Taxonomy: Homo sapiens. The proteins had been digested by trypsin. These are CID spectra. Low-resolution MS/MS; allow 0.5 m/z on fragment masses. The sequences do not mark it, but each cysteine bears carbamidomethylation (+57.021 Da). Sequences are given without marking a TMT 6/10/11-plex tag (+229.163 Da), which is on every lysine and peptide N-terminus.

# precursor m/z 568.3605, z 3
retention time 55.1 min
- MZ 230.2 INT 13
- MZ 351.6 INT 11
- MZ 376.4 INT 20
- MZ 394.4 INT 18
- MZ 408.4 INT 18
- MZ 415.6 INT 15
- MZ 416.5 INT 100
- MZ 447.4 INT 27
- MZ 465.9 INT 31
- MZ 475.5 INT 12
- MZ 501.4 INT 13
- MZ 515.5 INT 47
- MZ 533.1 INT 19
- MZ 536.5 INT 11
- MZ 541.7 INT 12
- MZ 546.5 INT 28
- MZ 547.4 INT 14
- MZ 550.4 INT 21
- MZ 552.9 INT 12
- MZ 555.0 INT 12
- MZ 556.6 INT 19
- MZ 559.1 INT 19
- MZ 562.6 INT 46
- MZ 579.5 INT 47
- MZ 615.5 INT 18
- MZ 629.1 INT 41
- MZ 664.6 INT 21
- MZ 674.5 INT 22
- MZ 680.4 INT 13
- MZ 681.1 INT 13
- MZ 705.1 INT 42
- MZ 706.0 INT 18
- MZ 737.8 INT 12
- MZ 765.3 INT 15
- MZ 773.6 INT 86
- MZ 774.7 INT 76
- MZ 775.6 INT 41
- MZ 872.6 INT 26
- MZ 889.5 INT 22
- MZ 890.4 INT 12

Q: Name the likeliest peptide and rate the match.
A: EKDVVQVAK
Reliability: 99%
Could also be: none found

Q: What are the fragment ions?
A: y1 +K (376.4); y2 +A (447.4); y3 +V (546.5); y4 +Q (674.5); y5 +V (773.6); y6 +V (872.6); b3^2 +EKD (416.5); b4^2 +V (465.9); b5^2 +V (515.5); b6^2 +Q (579.5); b7^2 +V (629.1); b8^2 +A (664.6); prec-H2O^3 (562.6)

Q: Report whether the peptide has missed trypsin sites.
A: Yes, 1: after K2.